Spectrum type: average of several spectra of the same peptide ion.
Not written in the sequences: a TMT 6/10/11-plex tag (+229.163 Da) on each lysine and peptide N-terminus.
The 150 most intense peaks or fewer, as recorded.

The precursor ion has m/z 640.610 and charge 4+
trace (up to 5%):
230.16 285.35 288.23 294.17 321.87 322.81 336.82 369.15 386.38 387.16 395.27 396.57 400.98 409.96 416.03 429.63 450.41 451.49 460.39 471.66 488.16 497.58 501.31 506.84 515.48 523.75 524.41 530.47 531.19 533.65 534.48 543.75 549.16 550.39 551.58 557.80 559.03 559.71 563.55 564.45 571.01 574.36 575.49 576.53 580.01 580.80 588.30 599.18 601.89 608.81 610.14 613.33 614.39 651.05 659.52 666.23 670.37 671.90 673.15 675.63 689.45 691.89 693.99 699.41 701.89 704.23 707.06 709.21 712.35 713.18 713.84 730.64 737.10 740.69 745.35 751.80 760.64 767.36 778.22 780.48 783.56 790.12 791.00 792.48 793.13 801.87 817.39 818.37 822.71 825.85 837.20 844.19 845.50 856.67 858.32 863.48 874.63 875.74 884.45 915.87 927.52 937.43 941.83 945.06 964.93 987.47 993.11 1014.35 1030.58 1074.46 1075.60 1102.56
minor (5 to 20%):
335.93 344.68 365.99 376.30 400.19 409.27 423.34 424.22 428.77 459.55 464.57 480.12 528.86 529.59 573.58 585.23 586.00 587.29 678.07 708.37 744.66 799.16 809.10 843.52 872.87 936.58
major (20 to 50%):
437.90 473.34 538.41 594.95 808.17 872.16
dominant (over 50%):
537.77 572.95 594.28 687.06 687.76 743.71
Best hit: GHYTEGAELIDSVLDVVRK - 99%
PTMs: only the fixed ones
Monoisotopic mass: 2558.4110 Da
Intensity explained: 59%
Assignments:
y1	376.30
y4	730.64
y4++	365.99
y6++	480.12
y7++	529.59
y8++	572.95
y10++	687.06
y11++	743.71
y12++	808.17
y13++	843.52
y14++	872.16
y15++	936.58
b2	424.22
b3	587.29
b4++	344.68
b5	817.39
b6++	437.90
b7++	473.34
b8	1074.46
b8++	537.77
b9++	594.28
b10++	651.05
b11++	708.37
y3-NH3	614.39
b4-H2O	670.37
b9-H2O++	585.23
b3 isotope	588.30
b5 isotope	818.37
b8 isotope	1075.60

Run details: This sample is of Zea mays origin. Note that fragmentation was by CID. Fragments were measured at unit resolution, so match them within 0.5 m/z.